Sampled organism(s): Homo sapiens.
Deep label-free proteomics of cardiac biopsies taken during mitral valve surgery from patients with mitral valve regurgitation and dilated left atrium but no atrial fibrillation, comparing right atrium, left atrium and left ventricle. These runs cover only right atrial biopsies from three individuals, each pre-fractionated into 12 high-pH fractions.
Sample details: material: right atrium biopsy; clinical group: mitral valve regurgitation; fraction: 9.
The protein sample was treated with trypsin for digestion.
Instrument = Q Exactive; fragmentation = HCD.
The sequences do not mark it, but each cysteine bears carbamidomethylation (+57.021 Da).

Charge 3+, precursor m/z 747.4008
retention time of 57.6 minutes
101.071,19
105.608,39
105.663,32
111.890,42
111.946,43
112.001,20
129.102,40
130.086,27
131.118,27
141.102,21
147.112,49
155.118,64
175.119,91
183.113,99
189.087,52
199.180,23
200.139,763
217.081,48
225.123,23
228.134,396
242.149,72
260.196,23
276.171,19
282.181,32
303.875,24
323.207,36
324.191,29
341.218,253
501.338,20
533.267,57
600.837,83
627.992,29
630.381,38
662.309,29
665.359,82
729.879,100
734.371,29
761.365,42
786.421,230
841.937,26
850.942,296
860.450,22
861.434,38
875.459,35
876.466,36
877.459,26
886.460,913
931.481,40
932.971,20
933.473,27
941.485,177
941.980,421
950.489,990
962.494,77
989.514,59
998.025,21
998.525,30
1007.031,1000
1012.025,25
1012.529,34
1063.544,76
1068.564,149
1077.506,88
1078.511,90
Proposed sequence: NLLQAELEELRAVVEQTER
Confidence: 0.99
Not ruled out: none close
Modifications: none
Error: -0.1 ppm
Share of listed intensity explained: 79%
Cleavage: one end was not made by the enzyme
Order taken from the database: N1-L2, L10-R11, Q16-E18
Assignments:
175.119,y1
533.267,y4
662.309,y5
860.450,y7
931.481,y8
600.837,y10 2+
665.359,y11 2+
729.879,y12 2+
786.421,y13 2+
850.942,y14 2+
886.460,y15 2+
950.489,y16 2+
1007.031,y17 2+
228.134,b2
341.218,b3
841.937,y14-H2O 2+
877.459,y15-H2O 2+
941.485,y16-H2O 2+
941.980,y16-NH3 2+
998.025,y17-H2O 2+
998.525,y17-NH3 2+
323.207,b3-H2O
324.191,b3-NH3
200.139,a2
242.149,internal-LQ
101.071,Q immonium